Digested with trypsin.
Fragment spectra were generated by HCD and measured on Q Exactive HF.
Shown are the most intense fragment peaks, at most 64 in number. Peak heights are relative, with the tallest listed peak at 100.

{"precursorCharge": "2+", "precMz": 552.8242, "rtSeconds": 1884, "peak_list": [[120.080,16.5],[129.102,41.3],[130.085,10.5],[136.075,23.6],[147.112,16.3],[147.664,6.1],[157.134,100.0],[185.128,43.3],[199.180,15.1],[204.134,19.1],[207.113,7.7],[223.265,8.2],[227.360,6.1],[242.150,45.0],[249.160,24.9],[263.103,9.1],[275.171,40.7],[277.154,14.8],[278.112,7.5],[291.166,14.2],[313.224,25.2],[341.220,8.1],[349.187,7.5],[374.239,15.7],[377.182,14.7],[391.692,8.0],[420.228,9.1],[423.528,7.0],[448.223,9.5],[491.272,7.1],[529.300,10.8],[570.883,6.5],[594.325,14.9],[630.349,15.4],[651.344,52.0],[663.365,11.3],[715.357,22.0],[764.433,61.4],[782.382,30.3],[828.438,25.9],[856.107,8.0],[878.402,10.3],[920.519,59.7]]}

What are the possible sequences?
AIGVIGGYVAGK [99%]

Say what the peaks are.
129.102 y1-H2O; 130.085 y1-NH3; 136.075 imm(Y); 147.112 y1; 157.134 a2; 185.128 b2; 204.134 y2; 242.150 b3; 275.171 y3; 278.112 internal GGY; 313.224 a4; 341.220 b4; 374.239 y4; 377.182 internal GGYV; 594.325 y6; 651.344 y7; 764.433 y8; 920.519 y10

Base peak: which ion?
Identity of m/z 157.134: a2 - the first 2 residues (AI), charge 1+, minus CO.